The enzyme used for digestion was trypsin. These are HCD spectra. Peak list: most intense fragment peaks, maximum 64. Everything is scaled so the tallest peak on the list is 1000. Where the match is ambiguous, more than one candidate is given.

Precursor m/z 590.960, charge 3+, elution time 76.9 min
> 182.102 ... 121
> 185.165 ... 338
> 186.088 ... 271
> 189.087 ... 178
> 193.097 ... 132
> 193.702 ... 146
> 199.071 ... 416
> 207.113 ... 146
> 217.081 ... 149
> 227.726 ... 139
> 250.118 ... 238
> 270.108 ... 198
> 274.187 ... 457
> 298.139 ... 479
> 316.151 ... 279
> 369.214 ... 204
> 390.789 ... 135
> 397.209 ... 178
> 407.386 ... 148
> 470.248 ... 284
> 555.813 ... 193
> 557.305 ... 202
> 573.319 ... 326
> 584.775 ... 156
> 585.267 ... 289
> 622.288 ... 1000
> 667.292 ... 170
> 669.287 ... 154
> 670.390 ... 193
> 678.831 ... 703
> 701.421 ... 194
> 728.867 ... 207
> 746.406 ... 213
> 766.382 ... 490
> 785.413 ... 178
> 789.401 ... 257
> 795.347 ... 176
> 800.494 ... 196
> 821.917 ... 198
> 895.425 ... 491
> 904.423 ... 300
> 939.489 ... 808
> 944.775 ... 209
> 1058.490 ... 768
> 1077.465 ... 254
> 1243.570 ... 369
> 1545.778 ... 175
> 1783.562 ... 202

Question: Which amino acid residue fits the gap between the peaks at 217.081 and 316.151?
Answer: Gap: 99.070 | Match: valine (V) | Residue mass: 99.068

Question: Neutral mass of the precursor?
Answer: With 1.00728 as the proton mass, (m/z − 1.00728) × 3 = 1769.858 Da.

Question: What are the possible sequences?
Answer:
1. ESVVIGQYEGYRNEK | 99%

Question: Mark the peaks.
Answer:
766.382 y6+
895.425 y7+
1058.490 y8+
1243.570 y10+
622.288 y10++
678.831 y11++
217.081 b2+
316.151 b3+
584.775 y9-H2O++
585.267 y9-NH3++
199.071 b2-H2O+
298.139 b3-H2O+
397.209 b4-H2O+
189.087 a2+
186.088 int. GQ

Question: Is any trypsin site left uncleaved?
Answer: Uncut after R12; total 1.

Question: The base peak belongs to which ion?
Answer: m/z 622.288 represents y10++, namely the last 10 residues (GQYEGYRNEK), charge 2+.